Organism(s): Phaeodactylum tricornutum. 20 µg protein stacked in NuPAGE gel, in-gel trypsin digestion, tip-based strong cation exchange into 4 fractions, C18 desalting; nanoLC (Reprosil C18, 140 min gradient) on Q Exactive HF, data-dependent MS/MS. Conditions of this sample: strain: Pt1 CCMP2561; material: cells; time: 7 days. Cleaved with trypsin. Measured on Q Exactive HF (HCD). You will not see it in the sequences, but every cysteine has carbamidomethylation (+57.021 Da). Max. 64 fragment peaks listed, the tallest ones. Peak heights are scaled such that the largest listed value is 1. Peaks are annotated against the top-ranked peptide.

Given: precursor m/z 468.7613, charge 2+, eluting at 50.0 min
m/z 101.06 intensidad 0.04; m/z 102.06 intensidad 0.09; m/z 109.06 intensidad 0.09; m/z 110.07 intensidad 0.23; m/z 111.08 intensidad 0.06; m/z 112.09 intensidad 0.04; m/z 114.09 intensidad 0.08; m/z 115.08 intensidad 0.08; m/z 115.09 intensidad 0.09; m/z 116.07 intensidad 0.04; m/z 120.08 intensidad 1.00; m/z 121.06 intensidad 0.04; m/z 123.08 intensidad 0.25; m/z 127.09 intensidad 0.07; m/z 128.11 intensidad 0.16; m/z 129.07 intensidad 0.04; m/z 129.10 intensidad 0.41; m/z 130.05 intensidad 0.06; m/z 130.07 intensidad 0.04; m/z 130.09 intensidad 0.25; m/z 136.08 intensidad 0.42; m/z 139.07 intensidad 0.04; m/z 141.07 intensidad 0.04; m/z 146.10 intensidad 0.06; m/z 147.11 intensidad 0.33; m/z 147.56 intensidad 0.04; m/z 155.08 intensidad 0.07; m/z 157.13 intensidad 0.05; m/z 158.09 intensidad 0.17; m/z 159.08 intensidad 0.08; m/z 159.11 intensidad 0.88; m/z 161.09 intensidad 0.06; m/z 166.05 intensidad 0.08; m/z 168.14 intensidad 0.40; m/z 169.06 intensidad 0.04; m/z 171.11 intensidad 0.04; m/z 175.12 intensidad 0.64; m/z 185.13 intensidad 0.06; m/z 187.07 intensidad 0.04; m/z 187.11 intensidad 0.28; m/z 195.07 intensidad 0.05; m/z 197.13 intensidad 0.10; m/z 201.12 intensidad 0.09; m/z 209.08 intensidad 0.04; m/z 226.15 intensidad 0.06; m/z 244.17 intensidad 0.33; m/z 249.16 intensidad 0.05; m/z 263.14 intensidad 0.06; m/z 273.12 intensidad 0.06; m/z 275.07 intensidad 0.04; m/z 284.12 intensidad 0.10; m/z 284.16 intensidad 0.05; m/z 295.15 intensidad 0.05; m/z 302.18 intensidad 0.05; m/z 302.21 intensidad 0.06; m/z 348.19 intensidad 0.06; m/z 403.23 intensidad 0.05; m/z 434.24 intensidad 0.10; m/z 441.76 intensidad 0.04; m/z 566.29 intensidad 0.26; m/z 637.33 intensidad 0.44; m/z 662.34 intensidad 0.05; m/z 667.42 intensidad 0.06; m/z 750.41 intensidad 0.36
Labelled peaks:
mz,ion
175.12,y1
403.23,y3
566.29,y4
637.33,y5
750.41,y6
187.11,b2
158.09,y1-NH3
273.12,y2-NH3
159.11,a2
348.19,int(IAY)
112.09,imm(R-NH3)
136.08,imm(Y)
Shortlist:
1) SVIAYLDR (confidence 0.98)
Modifications: none | Formula: C42H69N11O13 | Monoisotopic mass: 935.5076 Da | Mass error: +0.4 ppm | Bond coverage: 5 of 7 | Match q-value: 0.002 | Stretches of unproven order: S1-V2, L6-D7